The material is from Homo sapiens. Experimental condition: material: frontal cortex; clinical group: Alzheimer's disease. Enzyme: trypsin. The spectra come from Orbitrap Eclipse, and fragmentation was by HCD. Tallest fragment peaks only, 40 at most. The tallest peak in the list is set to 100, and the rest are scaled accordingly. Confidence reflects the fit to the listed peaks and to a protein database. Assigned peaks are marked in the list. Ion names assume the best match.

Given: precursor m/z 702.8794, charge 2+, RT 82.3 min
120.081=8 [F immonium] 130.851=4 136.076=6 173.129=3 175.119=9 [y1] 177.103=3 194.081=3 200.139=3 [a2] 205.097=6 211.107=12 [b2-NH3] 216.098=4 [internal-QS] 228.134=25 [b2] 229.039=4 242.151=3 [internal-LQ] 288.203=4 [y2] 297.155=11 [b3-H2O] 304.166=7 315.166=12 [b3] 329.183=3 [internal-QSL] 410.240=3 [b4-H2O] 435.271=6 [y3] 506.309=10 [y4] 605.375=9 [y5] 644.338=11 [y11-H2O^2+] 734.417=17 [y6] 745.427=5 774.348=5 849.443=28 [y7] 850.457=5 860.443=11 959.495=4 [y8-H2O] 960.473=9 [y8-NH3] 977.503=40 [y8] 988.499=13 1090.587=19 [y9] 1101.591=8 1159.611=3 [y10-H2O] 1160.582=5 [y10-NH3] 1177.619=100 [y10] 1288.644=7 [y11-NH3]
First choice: VQSLQDEVAFLR (0.99)
Theoretical neutral mass: 1403.7409 Da
Precursor mass error: +2.4 ppm
Matched intensity: 82%
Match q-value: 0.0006
Taxon: Homo sapiens
Measured neutral mass: 1403.744 Da
Order not fixed by the main ion series: V1-Q2